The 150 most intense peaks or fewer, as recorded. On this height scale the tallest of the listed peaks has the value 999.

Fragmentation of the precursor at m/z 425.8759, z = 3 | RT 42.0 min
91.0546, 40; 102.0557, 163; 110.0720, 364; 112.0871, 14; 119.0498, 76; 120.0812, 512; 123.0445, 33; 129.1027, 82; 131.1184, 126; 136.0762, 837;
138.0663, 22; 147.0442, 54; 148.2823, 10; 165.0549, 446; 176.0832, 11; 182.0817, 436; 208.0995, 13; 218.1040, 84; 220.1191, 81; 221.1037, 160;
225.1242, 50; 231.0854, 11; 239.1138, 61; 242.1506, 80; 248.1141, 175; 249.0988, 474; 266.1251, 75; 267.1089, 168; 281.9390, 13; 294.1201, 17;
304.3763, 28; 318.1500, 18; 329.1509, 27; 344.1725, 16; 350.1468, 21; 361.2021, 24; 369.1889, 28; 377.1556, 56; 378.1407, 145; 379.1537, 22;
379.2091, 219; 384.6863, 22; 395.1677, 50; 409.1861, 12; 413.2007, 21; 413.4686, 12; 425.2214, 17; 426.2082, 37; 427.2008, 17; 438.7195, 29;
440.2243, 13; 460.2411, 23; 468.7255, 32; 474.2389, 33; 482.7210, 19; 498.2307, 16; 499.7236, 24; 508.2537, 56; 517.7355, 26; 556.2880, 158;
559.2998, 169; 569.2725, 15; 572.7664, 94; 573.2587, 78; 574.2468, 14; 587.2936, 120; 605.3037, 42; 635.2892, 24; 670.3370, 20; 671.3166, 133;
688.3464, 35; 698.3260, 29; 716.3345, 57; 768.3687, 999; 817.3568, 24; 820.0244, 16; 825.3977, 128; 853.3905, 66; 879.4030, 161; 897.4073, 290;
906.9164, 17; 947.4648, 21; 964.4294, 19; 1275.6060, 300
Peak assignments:
182.0817,y1 +Y
329.1509,y2 +F
556.2880,y4 +RA
671.3166,y5 +D
768.3687,y6 +P
384.6863,y6 2+
897.4073,y7 +E
517.7355,y8 2+ +H
242.1506,b2 +LQ
379.2091,b3 +H
508.2537,b4 +E
605.3037,b5 +P
438.7195,b7 2+ +DR
947.4648,b8 +A
474.2389,b8 2+
879.4030,y7-H2O
572.7664,y9-H2O 2+
573.2587,y9-NH3 2+
225.1242,b2-NH3
361.2021,b3-H2O
587.2936,b5-H2O
1275.6060,precursor
239.1138,int(HE-CO)
249.0988,int(HE-H2O)
266.1251,int(QH)
267.1089,int(HE)
369.1889,int(PDR)
377.1556,int(QHE-H2O)
395.1677,int(QHE)
440.2243,int(PDRA)
498.2307,int(EPDR)
102.0557,imm E
110.0720,imm H
112.0871,imm R-NH3
120.0812,imm F
136.0762,imm Y
Proposed peptide: LQHEPDRAFY
ID confidence: 99%
Chemical formula: C58H82N16O17
Precursor error: +1.2 ppm
Backbone bonds with an ion: 8 of 9
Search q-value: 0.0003
From protein: Protein pelota homolog (PELO, Q9BRX2)
Protein's organism: Homo sapiens
Measured neutral mass: 1274.606 Da

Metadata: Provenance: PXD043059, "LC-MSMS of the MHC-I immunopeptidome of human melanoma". Sample species: Homo sapiens. Sample conditions: extract: MHC class I immunoprecipitated peptides. The analysis was done without digesting the sample with a protease. Instrument: orbitrap.